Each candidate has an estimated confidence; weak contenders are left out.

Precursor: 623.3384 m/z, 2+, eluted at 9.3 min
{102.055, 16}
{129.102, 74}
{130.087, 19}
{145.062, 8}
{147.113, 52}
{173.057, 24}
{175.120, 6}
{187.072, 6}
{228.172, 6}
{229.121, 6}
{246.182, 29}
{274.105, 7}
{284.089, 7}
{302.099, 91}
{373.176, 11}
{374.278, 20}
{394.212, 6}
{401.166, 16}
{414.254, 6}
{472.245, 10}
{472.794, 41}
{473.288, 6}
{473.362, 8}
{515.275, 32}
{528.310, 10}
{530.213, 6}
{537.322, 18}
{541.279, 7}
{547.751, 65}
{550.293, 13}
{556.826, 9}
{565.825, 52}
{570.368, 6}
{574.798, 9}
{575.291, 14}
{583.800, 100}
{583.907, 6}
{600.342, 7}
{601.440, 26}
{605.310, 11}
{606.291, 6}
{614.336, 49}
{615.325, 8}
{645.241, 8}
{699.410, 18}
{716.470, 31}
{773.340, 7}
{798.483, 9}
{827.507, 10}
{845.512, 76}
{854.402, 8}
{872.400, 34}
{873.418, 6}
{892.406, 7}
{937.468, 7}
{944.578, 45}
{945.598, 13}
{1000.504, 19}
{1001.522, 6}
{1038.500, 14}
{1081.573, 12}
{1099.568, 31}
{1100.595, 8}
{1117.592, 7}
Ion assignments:
* 147.113 = y1 +K
* 246.182 = y2 +V
* 374.278 = y3 +K
* 601.440 = y5 +KV
* 716.470 = y6 +D
* 845.512 = y7 +E
* 944.578 = y8 +V
* 472.794 = y8^2
* 537.322 = y9^2 +E
* 565.825 = y10^2 +G
* 173.057 = b2 +DG
* 302.099 = b3 +E
* 401.166 = b4 +V
* 530.213 = b5 +E
* 645.241 = b6 +D
* 773.340 = b7 +K
* 872.400 = b8 +V
* 1000.504 = b9 +K
* 1099.568 = b10 +V
* 550.293 = b10^2
* 129.102 = y1-H2O
* 130.087 = y1-NH3
* 228.172 = y2-H2O
* 827.507 = y7-H2O
* 414.254 = y7-H2O^2
* 528.310 = y9-H2O^2
* 556.826 = y10-H2O^2
* 284.089 = b3-H2O
* 854.402 = b8-H2O
* 1081.573 = b10-H2O
* 541.279 = b10-H2O^2
* 145.062 = a2
* 274.105 = a3
* 373.176 = a4
* 614.336 = prec-H2O^2
* 187.072 = GE internal
* 229.121 = EV internal
* 472.245 = VEDK internal
* 102.055 = imm E
First choice: DGEVEDKVKVK
Conf.: secure, 99%
Not ruled out: n/a
Modifications: none
Monoisotopic mass: 1244.6612 Da
Error: +0.8 ppm
Matched intensity: 71%
Observed mass: 1244.662 Da
Order not shown by the fragments: none

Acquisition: Species in the dataset: Nitratidesulfovibrio vulgaris str. Hildenborough and Methanococcus maripaludis S2. Sample conditions: treatment: monoculture; material: whole cells; medium: CCMA medium, anaerobic, 37 °C; time: stationary phase. Proteins were proteolysed with trypsin. Measured on Orbitrap Exploris 480 (HCD).